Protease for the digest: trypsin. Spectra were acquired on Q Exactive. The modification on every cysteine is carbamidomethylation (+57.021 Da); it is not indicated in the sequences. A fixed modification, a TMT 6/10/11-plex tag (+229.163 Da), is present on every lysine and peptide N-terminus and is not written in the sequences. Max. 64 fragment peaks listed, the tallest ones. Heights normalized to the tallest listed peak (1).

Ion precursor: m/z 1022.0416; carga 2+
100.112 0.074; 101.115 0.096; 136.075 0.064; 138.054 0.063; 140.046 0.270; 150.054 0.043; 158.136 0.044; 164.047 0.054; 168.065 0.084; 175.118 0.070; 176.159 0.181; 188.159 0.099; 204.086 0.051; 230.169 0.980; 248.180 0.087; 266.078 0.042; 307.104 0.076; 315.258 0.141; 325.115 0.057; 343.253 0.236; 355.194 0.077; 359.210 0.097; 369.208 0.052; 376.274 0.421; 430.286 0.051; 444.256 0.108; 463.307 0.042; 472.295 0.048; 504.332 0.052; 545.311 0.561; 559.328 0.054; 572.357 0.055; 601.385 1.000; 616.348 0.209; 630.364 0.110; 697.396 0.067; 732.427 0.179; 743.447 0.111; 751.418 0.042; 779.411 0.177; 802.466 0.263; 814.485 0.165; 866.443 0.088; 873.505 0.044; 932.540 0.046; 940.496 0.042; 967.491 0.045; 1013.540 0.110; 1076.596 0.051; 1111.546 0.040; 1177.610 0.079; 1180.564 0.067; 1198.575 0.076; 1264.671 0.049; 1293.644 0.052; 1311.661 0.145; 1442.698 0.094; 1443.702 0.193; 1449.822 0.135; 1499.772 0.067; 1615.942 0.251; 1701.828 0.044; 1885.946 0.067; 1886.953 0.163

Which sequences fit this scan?
- LSDAYSTGSSLMPQK, probability 0.99

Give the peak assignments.
136.075 imm Y; 230.169 cleaved tag; 315.258 a1; 343.253 b1; 376.274 y1; 430.286 b2; 504.332 y2; 545.311 b3; 601.385 y3; 616.348 b4; 732.427 y4; 751.418 a5; 779.411 b5; 866.443 b6; 932.540 y6; 967.491 b7; 1076.596 y8; 1111.546 b9; 1180.564 b10-H2O; 1198.575 b10; 1264.671 y10; 1293.644 b11-H2O; 1311.661 b11; 1442.698 b12

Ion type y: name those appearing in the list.
y1, y2, y3, y4, y6, y8 and y10.